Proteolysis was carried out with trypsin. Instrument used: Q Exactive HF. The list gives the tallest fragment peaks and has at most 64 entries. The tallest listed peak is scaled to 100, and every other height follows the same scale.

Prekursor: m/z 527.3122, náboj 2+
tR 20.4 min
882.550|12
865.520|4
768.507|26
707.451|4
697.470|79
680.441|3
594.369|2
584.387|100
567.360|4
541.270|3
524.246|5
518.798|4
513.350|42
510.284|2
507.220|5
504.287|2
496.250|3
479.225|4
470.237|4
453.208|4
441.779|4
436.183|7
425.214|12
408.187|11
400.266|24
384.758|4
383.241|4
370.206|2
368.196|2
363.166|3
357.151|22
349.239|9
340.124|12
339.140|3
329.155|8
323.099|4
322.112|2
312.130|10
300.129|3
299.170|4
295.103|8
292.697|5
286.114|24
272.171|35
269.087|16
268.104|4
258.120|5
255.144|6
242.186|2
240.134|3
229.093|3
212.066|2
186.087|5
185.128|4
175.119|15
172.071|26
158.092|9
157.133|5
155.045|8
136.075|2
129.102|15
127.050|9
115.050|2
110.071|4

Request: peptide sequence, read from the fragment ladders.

In neutral form, the 2+ precursor at m/z 527.3122 has a mass of 1052.610 Da.

With water plus a proton (19.018) as the starting point, the y ladder from the C-terminus reads:
y1 175.119: +156.101 = R
y2 272.171: +97.052 = P
y3 400.266: +128.095 = K
y4 513.350: +113.084 = L/I
y5 584.387: +71.037 = A
y6 697.470: +113.083 = L/I
y7 768.507: +71.037 = A
y8 882.550: +114.043 = N
The gap from the last y ion to the whole peptide (MH+) is 171.07, which corresponds to a gap consistent with G + N

For the b series, read from the N-terminus and start from a proton (1.007):
b2 172.071: +171.064 = a gap consistent with G + N
b3 286.114: +114.043 = N
b4 357.151: +71.037 = A
b5 470.237: +113.086 = L/I
b6 541.270: +71.033 = A

So far the sequence reads <171.064>NALALKPR, with masses in place of the unread parts. Each L may be isoleucine.

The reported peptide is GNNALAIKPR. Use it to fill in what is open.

GN weighs 171.064, for the gap of 171.064.
Total: 1052.609 Da calculated, 1052.610 Da from the precursor.

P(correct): 99%
Annotation: 584.387 is y5, 697.470 is y6, 513.350 is y4, 272.171 is y2, 172.071 is b2, 768.507 is y7, 286.114 is b3, 400.266 is y3, 357.151 is b4, 269.087 is b3-NH3, 175.119 is y1, 882.550 is y8, 340.124 is b4-NH3, 349.239 is y6++, 158.092 is y1-NH3, 329.155 is a4, 155.045 is b2-NH3, 255.144 is y2-NH3, 524.246 is b6-NH3, 258.120 is a3, 186.087 is int NA, 157.133 is int AL-CO, 292.697 is y5++, 384.758 is y7++, 567.360 is y5-NH3, 470.237 is b5, 441.779 is y8++, 299.170 is int NAL, 453.208 is b5-NH3, 518.798 is p-NH3++, 185.128 is int AL, 865.520 is y8-NH3, 383.241 is y3-NH3, 268.104 is b3-H2O, 339.140 is b4-H2O, 680.441 is y6-NH3, 541.270 is b6, 229.093 is int NN, 300.129 is int NNA, 370.206 is int NALA, 242.186 is int IK